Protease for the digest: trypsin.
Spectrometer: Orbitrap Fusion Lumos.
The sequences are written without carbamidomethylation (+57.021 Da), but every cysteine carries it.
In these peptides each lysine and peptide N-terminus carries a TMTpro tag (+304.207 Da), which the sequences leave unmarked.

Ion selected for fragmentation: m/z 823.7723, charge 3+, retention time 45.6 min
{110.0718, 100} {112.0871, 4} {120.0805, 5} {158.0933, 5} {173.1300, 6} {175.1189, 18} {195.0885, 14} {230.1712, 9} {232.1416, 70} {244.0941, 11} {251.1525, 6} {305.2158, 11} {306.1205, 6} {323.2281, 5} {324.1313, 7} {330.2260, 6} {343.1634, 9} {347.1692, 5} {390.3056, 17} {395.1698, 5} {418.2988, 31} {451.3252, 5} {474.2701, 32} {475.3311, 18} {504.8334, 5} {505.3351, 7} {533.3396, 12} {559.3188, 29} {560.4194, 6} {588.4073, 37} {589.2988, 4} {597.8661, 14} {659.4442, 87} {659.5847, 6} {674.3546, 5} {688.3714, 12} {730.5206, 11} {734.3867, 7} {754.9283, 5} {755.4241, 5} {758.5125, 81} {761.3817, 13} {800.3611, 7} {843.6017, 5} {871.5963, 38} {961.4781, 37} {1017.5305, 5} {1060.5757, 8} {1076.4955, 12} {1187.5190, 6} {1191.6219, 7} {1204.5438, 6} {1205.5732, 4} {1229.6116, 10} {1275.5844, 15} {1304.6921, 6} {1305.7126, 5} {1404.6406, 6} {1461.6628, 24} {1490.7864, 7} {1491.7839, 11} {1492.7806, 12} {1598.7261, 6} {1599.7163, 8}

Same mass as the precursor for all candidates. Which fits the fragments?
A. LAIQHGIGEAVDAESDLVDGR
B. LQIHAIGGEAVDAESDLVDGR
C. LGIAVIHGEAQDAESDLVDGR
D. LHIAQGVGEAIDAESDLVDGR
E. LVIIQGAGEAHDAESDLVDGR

Candidate C. For the b and y ions, the match counts are 9 for A, 10 for B, 21 for C, 9 for D and 11 for E.

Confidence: 0.99
Explained peaks: 110.0718 imm(H), 659.4442 b4, 758.5125 b5, 232.1416 y2, 871.5963 b6, 588.4073 b3, 961.4781 y9, 418.2988 b1, 559.3188 y5, 1461.6628 y14, 175.1189 y1, 475.3311 b2, 390.3056 a1, 1275.5844 y12, 195.0885 int. HG, 597.8661 b9(2+), 761.3817 y7, 1076.4955 y10, 533.3396 b8(2+), 305.2158 intact tag, 730.5206 a5, 244.0941 int. QD, 1599.7163 y15 13C, 324.1313 int. HGE, 306.1205 int. HGE-18, 1598.7261 y15, 251.1525 int. IH, 1187.5190 y11-17, 1404.6406 y13, 1204.5438 y11, 560.4194 a3, 158.0933 y1-17, 843.6017 a6, 755.4241 b12(2+) 13C, 504.8334 b7(2+), 347.1692 y3, 754.9283 b12(2+), 395.1698 int. HGEA, 674.3546 y6, 112.0871 imm(R-17)